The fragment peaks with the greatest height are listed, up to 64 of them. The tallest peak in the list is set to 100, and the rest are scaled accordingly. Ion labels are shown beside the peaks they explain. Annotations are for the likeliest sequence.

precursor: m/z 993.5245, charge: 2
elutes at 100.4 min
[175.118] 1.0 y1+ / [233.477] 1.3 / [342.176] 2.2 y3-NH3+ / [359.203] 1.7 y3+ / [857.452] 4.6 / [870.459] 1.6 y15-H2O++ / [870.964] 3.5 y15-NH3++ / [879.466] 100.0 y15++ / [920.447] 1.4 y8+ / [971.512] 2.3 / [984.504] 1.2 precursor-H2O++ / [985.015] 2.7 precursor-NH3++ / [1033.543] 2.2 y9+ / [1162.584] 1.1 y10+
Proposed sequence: LDPTRIQEIFQGQTPSR, 90%
Molecular formula: C86H140N26O28
Monoisotopic mass: 1985.0330 Da
Explained intensity: 94%
Bond coverage: 6 of 16
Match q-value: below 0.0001
From protein: CotJC protein (BATR1942_10415, A0ABM5LYM1)
Protein positions: 234-250
Organism: Bacillus atrophaeus
Measured neutral mass: 1985.034 Da

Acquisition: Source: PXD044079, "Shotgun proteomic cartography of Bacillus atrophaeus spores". The sample was prepared from Bacillus atrophaeus ATCC 9372. Peptides were generated by digestion with trypsin. Mass spectrometer used: Q Exactive HF.